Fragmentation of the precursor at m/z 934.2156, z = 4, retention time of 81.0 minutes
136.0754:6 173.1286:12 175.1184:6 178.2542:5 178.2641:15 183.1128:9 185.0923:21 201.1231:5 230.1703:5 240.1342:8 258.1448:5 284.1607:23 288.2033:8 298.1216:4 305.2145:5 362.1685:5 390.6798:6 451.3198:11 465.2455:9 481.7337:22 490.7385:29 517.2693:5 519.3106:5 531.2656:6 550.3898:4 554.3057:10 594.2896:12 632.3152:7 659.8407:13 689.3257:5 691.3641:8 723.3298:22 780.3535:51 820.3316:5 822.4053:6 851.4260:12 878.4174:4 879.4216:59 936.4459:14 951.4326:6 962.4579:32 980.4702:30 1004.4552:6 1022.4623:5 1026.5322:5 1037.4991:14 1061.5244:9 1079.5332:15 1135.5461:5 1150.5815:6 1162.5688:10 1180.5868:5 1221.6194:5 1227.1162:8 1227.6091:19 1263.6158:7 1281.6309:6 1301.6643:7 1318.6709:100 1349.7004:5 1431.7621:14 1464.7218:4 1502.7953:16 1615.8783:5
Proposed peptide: [TMTpro]-C[Carbamidomethyl]EEGVTVTTPSMSGAGSYLALPALTNMHHELR [99%]
PTMs: a TMTpro tag on the N-terminus and carbamidomethylation on C1
Chemical formula: C153[13C]7H258N42[15N]2O52S3
Error: +2.6 ppm
Matched intensity: 74%
Cleavages seen: 22 of 31
Protein: Basement membrane-specific heparan sulfate proteoglycan core protein (Hspg2, E9PZ16)
Protein positions: 3914-3945
Species: Mus musculus
Stretches of unproven order: P10-Y18, H29-E30
Matched peaks:
136.08: imm Y
173.13: internal VT-CO
175.12: y1
183.11: internal VT-H2O
185.09: internal PS
201.12: internal VT
240.13: internal GVT-H2O
258.14: internal GVT
288.20: y2
305.21: cleaved tag
465.25: b1
554.31: y4
594.29: b2
659.84: y11^2
691.36: y5
723.33: b3
780.35: b4
822.41: y6
851.43: a5
879.42: b5
936.45: y7
962.46: b6-H2O
980.47: b6
1037.50: y8
1061.52: b7-H2O
1079.53: b7
1150.58: y9
1162.57: b8-H2O
1180.59: b8
1221.62: y10
1227.12: y23^2
1227.61: y23^2 isotope
1263.62: b9-H2O
1281.63: b9
1318.67: y11
1431.76: y12
1502.80: y13
1615.88: y14

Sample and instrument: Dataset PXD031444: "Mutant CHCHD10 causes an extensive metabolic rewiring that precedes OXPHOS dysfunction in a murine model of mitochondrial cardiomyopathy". The specimen is from Mus musculus. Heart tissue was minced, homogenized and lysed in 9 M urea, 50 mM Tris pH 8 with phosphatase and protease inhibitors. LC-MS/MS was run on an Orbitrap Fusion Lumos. Sample details: material: heart. Proteins were proteolysed with trypsin. Spectra were acquired by HCD fragmentation; the instrument was Orbitrap Fusion Lumos.